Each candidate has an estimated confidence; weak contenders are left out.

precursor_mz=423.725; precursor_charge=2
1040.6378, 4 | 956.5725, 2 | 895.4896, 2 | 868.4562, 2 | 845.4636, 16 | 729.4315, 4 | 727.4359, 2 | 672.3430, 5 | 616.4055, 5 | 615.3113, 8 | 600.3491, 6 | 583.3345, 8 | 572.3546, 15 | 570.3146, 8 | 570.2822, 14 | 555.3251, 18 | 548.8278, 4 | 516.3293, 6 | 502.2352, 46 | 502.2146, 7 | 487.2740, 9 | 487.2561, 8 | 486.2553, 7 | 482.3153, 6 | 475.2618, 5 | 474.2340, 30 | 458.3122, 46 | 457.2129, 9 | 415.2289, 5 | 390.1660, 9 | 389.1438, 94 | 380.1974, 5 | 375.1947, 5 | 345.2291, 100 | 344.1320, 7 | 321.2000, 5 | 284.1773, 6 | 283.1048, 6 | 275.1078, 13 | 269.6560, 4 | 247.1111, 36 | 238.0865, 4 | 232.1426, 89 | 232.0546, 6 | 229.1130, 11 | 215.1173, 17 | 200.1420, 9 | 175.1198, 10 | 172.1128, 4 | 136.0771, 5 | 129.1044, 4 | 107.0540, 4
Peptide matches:
  (pyro)-QYNLLGR (near certain)
Modifications: cyclisation to pyroglutamate on the N-terminus
Intensity explained: 66%
Bonds covered: 5 of 6
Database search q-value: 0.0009
Protein: Glutathione transferase (TASK_LOCUS3957, A0A0R3W2C6)
Residues: 98-104
Measured neutral mass: 845.435 Da
Labelled peaks: 136.08 -> immonium Y, 175.12 -> y(1)+, 215.12 -> y(2)-NH3+, 232.14 -> y(2)+, 247.11 -> a(2)+, 275.11 -> b(2)+, 345.23 -> y(3)+, 389.14 -> b(3)+, 458.31 -> y(4)+, 502.24 -> b(4)+, 555.33 -> y(5)-NH3+, 572.35 -> y(5)+, 615.31 -> b(5)+, 672.34 -> b(6)+

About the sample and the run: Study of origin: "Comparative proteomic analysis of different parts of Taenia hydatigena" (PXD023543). The sample was prepared from Taenia hydatigena. Protein cleavage by trypsin. The experiment used TripleTOF 5600 as its mass spectrometer.